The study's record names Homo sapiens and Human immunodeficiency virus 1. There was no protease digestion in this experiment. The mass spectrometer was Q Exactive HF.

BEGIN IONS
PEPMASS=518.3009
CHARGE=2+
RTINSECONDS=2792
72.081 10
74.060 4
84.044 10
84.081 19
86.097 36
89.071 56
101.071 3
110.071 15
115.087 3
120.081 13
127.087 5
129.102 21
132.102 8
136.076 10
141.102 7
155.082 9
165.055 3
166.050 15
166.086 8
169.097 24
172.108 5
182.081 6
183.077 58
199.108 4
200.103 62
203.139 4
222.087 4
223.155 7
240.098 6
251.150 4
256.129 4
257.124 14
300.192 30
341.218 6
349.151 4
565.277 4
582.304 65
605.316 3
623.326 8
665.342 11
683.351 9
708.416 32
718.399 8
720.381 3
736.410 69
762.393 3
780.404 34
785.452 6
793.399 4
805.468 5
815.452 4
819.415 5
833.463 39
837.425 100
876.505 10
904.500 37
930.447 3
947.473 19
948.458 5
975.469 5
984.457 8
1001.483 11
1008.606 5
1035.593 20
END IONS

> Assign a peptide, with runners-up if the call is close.
- HIRESLPAL - confident, 99%

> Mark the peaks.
{"84.044": "Imm-E-18", "86.097": "Imm-L/I", "110.071": "Imm-H", "132.102": "y1", "203.139": "y2", "223.155": "a2", "251.150": "b2", "300.192": "y3", "605.316": "b5-18", "623.326": "b5", "708.416": "a6", "718.399": "b6-18", "736.410": "b6", "785.452": "y7", "805.468": "a7", "815.452": "b7-18", "833.463": "b7", "876.505": "a8", "904.500": "b8", "1035.593": "parent"}

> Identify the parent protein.
Dynamin-2 (DNM2, P50570, Homo sapiens), residues 288 to 296.